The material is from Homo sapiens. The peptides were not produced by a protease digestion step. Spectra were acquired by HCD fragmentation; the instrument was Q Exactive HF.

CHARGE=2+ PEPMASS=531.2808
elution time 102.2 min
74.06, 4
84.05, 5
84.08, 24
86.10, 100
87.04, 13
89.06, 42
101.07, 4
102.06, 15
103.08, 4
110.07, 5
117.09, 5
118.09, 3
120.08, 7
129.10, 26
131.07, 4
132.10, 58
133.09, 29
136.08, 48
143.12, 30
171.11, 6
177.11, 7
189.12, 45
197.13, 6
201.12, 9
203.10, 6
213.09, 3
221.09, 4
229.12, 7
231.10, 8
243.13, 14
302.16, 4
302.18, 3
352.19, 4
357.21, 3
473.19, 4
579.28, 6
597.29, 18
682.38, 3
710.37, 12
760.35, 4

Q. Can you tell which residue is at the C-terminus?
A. Leucine or isoleucine, written L/I.

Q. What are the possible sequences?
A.
  [Gln->pyro-Glu]-QEIKDIYGL [confident, 98%]

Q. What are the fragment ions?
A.
* 84.05 = a1+
* 84.08 = imm(K-NH3)
* 86.10 = imm(L/I)
* 101.07 = imm(Q)
* 102.06 = imm(E)
* 132.10 = y1+
* 136.08 = imm(Y)
* 171.11 = y2-H2O+
* 189.12 = y2+
* 201.12 = DI-CO internal
* 213.09 = a2+
* 221.09 = YG internal
* 229.12 = DI internal
* 243.13 = EI internal
* 352.19 = y3+
* 357.21 = IKD internal
* 579.28 = b5-H2O+
* 597.29 = b5+
* 682.38 = a6+
* 710.37 = b6+